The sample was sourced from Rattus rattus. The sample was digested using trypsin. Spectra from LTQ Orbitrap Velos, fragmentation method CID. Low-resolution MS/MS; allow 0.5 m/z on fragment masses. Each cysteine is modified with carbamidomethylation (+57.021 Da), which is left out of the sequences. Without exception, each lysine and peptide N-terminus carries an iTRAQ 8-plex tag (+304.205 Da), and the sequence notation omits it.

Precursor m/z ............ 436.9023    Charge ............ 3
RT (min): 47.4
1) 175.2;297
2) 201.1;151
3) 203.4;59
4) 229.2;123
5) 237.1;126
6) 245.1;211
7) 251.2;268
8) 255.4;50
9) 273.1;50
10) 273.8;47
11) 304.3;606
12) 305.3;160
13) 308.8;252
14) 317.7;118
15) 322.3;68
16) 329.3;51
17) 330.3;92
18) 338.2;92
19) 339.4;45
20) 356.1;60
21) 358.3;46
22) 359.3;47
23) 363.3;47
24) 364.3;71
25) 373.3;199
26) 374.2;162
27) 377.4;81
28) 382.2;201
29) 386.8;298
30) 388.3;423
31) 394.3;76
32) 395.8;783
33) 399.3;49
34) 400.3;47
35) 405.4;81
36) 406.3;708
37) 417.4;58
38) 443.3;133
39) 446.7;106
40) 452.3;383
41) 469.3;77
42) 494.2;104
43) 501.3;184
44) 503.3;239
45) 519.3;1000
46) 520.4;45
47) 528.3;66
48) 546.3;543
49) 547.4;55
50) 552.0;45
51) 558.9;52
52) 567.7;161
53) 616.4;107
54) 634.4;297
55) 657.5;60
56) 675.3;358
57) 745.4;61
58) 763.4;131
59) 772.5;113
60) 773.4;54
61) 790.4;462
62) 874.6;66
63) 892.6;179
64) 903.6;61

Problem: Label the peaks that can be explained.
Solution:
175.2 → y1
273.8 → y4++
304.3 → y2
338.2 → y5++
373.3 → b4-H2O++
382.2 → b4++
386.8 → y6-H2O++
395.8 → y6++
399.3 → y3-H2O
406.3 → b1
417.4 → y3
443.3 → y7-H2O++
446.7 → b5++
452.3 → y7++
501.3 → b2-H2O
503.3 → b6++
519.3 → b2
520.4 → b2 iso1
528.3 → y4-H2O
546.3 → y4
547.4 → y4 iso1
558.9 → b7-H2O++
567.7 → b7++
616.4 → b3-H2O
634.4 → b3
675.3 → y5
745.4 → b4-H2O
763.4 → b4
790.4 → y6
874.6 → b5-H2O
892.6 → b5
903.6 → y7

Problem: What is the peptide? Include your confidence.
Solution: TIDEELER
Confidence in the match: firm
Also possible: n/a